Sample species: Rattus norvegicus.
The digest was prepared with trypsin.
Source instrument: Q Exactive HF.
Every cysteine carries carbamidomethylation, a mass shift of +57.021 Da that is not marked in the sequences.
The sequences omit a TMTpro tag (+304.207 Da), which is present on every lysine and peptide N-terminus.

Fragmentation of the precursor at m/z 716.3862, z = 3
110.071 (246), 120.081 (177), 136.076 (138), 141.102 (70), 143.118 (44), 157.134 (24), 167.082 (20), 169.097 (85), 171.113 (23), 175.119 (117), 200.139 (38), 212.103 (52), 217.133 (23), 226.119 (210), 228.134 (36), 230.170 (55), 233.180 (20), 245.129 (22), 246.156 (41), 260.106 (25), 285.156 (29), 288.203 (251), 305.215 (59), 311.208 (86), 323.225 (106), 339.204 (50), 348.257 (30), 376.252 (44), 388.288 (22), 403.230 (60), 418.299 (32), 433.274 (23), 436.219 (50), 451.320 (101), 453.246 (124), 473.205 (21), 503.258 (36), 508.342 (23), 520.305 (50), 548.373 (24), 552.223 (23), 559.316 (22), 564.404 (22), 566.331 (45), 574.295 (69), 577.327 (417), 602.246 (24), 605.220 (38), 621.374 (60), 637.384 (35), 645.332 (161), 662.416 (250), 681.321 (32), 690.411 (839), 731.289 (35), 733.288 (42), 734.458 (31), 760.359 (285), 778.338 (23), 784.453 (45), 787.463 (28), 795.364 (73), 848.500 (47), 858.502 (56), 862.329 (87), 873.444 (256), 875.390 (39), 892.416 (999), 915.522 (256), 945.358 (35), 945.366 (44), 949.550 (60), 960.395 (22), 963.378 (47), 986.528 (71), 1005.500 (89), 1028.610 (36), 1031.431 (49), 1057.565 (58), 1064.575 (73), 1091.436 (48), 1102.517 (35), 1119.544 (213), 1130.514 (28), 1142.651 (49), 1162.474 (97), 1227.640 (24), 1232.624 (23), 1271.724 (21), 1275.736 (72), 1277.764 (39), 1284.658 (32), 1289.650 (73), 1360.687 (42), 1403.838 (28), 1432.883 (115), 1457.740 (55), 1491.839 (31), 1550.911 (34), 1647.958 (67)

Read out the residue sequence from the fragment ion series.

The uncharged mass of the precursor at m/z 716.3862 (3+) is 2146.137 Da.

Beginning at water plus a proton (19.018), read the y ions from the C-terminus:
y1 175.119: +156.101 = R
y2 288.203: +113.084 = L/I
y3 403.230: +115.027 = D
y5 681.321: +278.091 = a gap (could be D + Y, or F + M, or M + M(+15.99), in either order)
y6 795.364: +114.043 = N
y7 892.416: +97.052 = P
y8 1005.500: +113.084 = L/I
y9 1119.544: +114.044 = N
y10 1232.624: +113.080 = L/I
y11 1289.650: +57.026 = G
y12 1360.687: +71.037 = A
y13 1457.740: +97.053 = P
Taking the last y ion from MH+ leaves 689.40 = an unassigned stretch

The b ladder begins at 1.007 (a proton) and is read from the N-terminus:
b1 376.252: +375.245 = A with the terminal +304.21
b2 433.274: +57.022 = G
b3 520.305: +87.031 = S
b4 577.327: +57.022 = G
b5 690.411: +113.084 = L/I
b6 787.463: +97.052 = P
b7 858.502: +71.039 = A
b8 915.522: +57.020 = G
b9 1028.610: +113.088 = L/I
b10 1142.651: +114.041 = N

So far the sequence reads AGSGLPAGLNLPN[278.091]DLR, with masses in place of the unread parts. Read L as L or I.

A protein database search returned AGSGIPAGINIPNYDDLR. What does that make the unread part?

YD weighs 278.090, for the gap of 278.091.
Whole peptide: calculated 2146.134 Da, measured 2146.137.

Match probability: 99%
Peaks accounted for: 136.08 = Y immonium, 141.10 = int(PA-CO), 143.12 = int(GI-CO), 169.10 = int(PA), 171.11 = int(GI), 175.12 = y1, 200.14 = int(IN-CO), 212.10 = int(PN), 226.12 = int(PAG), 228.13 = int(IN), 285.16 = int(GIN), 288.20 = y2, 305.22 = cleaved tag, 339.20 = int(GIPA), 348.26 = a1, 376.25 = b1, 403.23 = y3, 433.27 = b2, 453.25 = int(PAGIN), 503.26 = y8++, 520.31 = b3, 559.32 = b4-H2O, 566.33 = int(PAGINI), 577.33 = b4, 605.22 = int(PNYDD), 645.33 = y11++, 662.42 = a5, 681.32 = y5, 690.41 = b5, 778.34 = y6-NH3, 787.46 = b6, 795.36 = y6, 858.50 = b7, 875.39 = y7-NH3, 892.42 = y7, 915.52 = b8, 1005.50 = y8, 1028.61 = b9, 1102.52 = y9-NH3, 1119.54 = y9, 1142.65 = b10, 1232.62 = y10, 1289.65 = y11, 1360.69 = y12, 1457.74 = y13